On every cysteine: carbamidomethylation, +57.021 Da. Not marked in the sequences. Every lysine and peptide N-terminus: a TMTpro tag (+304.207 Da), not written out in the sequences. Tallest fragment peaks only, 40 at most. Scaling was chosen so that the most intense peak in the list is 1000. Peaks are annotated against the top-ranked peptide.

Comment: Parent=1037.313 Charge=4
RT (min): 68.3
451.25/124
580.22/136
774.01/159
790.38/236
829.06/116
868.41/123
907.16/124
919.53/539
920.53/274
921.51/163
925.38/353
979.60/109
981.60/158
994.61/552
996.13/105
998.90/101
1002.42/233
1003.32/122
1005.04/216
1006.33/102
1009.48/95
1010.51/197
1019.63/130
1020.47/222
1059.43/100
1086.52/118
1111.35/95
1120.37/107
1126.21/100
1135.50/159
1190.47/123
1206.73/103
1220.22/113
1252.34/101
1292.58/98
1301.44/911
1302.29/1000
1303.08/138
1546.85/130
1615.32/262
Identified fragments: 451.25 = y1, 580.22 = y2, 790.38 = b5, 919.53 = y5, 920.53 = y5 13C, 994.61 = b15++, 1059.43 = b8, 1086.52 = b17++, 1135.50 = y7, 1206.73 = y8, 1301.44 = b22++
ID: SDSPVPTAPTSGGPKPSTASAVPELATDPELEK
Confidence: 90%
Lower-ranked matches: none close
Modified residues: only the fixed ones
Chemical formula: C163[13C]21H300N38[15N]6O62
Monoisotopic mass: 4145.2201 Da
Explained intensity: 39%
Backbone bonds with an ion: 10 of 32
Source protein: N(6)-adenosine-methyltransferase catalytic subunit METTL3 (METTL3, Q86U44)
Protein positions: 48-80
Taxon: Homo sapiens
Observed mass: 4145.223 Da
Residues whose order the peaks leave open: S1-V5, P6-A8, P9-K15, P16-S17, T18-V22, P23-L25, T27-D28, P29-L31

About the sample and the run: The sample material stems from Homo sapiens. Conditions of this sample: material: retina (macular punch inferior to fovea); mixed in multiplex: post-mortem interval 12 h and 18 h, 7 donors; fraction: high pH fraction 25% acetonitrile. Protease: trypsin. The spectra come from Orbitrap Eclipse, and fragmentation was by CID. Fragment masses are of low resolution, good to about 0.5 m/z.